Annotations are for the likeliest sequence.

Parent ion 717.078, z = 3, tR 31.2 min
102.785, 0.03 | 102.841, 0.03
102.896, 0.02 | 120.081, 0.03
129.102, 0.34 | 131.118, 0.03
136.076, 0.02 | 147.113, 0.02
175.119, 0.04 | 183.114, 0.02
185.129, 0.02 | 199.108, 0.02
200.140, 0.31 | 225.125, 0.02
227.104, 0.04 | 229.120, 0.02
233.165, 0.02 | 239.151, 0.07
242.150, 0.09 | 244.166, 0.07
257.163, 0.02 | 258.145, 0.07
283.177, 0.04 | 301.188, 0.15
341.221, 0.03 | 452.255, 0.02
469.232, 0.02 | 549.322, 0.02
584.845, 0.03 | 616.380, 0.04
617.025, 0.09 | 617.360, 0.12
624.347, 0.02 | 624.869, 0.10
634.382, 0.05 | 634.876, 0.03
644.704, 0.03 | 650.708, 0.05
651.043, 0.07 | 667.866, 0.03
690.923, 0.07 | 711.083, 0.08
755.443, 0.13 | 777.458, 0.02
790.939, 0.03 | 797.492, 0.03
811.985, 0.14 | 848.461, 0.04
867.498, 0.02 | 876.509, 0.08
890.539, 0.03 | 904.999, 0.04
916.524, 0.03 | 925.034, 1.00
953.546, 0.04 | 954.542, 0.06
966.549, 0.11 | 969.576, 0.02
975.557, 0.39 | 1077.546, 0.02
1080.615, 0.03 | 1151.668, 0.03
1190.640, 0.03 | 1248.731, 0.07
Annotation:
* 175.119 = y1
* 183.114 = b2-NH3
* 199.108 = TP internal
* 200.140 = b2
* 227.104 = PE internal
* 229.120 = DL internal
* 283.177 = b3-H2O
* 301.188 = b3
* 341.221 = LNL internal
* 469.232 = PEIE internal
* 549.322 = y9++
* 584.845 = y10++
* 616.380 = y5
* 617.025 = y16+++
* 617.360 = y16+++ 13C
* 634.382 = y11++
* 650.708 = y17+++
* 651.043 = y17+++ 13C
* 690.923 = y12++
* 711.083 = p-H2O+++
* 755.443 = y13++
* 811.985 = y14++
* 867.498 = y15-H2O++
* 876.509 = y15++
* 916.524 = y16-NH3++
* 925.034 = y16++
* 966.549 = y17-H2O++
* 975.557 = y17++
* 1080.615 = y9-NH3
Match: AKTPEIEIVAPIRDLNLTR (prob. 90%)
Modifications: none | Molecular formula: C95H165N27O29 | Theoretical neutral mass: 2148.2267 Da | Explained intensity: 67% | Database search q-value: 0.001 | Taxon: Methanococcus maripaludis | Neutral mass: 2148.212 Da | Order not fixed by the main ion series: A1-K2, P11-D14, L15-T18
Likely also present: VSDELIEKYLPK (2+), giving y1 147.113, y2 244.166, y6 777.458, y7 890.539, b9 1077.546, b10 1190.640

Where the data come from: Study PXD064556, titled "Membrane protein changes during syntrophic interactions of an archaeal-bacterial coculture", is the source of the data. Organisms in this study: Nitratidesulfovibrio vulgaris str. Hildenborough and Methanococcus maripaludis S2. The sample: treatment: monoculture; material: whole cells; medium: CCMA medium, anaerobic, 37 °C; time: stationary phase. Protein digestion was performed with trypsin. Instrument used: Orbitrap Exploris 480. Fragmentation used: HCD.